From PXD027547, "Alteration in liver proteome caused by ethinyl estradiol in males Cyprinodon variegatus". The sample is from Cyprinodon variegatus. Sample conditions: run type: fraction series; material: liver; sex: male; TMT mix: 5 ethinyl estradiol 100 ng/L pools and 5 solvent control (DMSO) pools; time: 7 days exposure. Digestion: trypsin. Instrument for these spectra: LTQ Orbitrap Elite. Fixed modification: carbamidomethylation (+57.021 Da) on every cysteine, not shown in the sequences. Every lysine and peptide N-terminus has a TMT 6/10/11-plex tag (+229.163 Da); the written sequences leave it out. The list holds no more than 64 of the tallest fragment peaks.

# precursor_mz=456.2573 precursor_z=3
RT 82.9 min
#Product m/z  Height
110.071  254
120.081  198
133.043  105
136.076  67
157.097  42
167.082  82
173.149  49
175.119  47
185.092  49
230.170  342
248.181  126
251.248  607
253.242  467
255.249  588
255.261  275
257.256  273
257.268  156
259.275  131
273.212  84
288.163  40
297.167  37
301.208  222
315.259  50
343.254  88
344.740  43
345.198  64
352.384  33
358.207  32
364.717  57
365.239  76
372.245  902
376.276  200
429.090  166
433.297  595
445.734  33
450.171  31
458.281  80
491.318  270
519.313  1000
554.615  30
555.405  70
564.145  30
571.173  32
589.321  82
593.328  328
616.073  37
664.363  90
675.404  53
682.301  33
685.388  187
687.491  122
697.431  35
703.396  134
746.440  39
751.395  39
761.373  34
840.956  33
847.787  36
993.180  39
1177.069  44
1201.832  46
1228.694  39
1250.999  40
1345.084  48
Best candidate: AAFPSACGK 99%
Monoisotopic mass: 1365.7481 Da
Error: +1.5 ppm
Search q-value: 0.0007
From protein: phosphoenolpyruvate carboxykinase (GTP) (A0A3Q2FEZ2)
Residues: 291-299
Taxon: Cyprinodon variegatus
Order taken from the database: none
Assignments:
b3	519.313
b2	372.245
y2	433.297
intact tag	230.170
y3	593.328
a3	491.318
b1	301.208
y1	376.276
Imm-F	120.081
b5-H2O	685.388
b5	703.396
Imm-C(cam)	133.043
y4	664.363
a1	273.212
PS-H2O internal	167.082
a5	675.404
PS internal	185.092
PS-CO internal	157.097
y5	751.395
y3 2+	297.167